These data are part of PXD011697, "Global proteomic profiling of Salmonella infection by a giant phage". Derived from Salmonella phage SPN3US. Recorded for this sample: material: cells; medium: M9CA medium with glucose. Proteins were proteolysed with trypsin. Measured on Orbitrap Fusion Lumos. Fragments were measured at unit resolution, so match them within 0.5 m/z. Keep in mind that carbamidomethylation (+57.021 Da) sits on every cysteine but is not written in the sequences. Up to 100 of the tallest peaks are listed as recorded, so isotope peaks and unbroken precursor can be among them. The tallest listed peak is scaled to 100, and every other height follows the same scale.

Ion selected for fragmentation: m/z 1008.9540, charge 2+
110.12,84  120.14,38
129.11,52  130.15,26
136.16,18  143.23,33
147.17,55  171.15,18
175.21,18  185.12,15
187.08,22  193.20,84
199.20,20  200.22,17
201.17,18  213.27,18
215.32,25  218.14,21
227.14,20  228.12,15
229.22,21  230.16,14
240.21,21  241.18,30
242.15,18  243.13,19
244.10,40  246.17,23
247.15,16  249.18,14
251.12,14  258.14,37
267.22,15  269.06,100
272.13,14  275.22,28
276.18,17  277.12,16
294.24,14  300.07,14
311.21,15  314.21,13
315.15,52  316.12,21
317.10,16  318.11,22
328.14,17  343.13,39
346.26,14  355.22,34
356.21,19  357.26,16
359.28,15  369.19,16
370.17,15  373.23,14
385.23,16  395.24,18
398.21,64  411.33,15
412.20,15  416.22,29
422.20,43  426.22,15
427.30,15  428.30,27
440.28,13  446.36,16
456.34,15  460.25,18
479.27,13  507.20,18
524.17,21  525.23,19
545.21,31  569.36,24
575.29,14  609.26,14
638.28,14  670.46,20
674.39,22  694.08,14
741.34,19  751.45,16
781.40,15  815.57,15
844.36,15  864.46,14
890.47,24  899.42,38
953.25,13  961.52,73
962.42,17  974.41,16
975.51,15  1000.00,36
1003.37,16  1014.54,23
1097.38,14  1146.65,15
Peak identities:
  147.17 y1 +K
  218.14 y2 +A
  275.22 y3 +G
  422.20 y4 +F
  569.36 y5 +F
  670.46 y6 +T
  741.34 y7 +A
  899.42 y9 +GT
  1014.54 y10 +D
  269.06 b2 +HM
  416.22 b3 +F
  545.21 b4 +E
  890.47 b7 +EES
  1003.37 b8 +L
  129.11 y1-H2O
  201.17 y2-NH3
  258.14 y3-NH3
  251.12 b2-H2O
  398.21 b3-H2O
  241.18 a2
  674.39 b5 or b12 2+
  1000.00 parent-H2O 2+
  120.14 immonium F
Interpretation: HMFEEESLDGTATFFGAK
Est. probability: 99%
Lower-ranked matches: -
Mods: none
Calculated mass: 2015.8935 Da
From protein: Uncharacterized protein (SPN3US_0032, G5DEC5)
Organism: Salmonella phage
Neutral mass: 2015.893 Da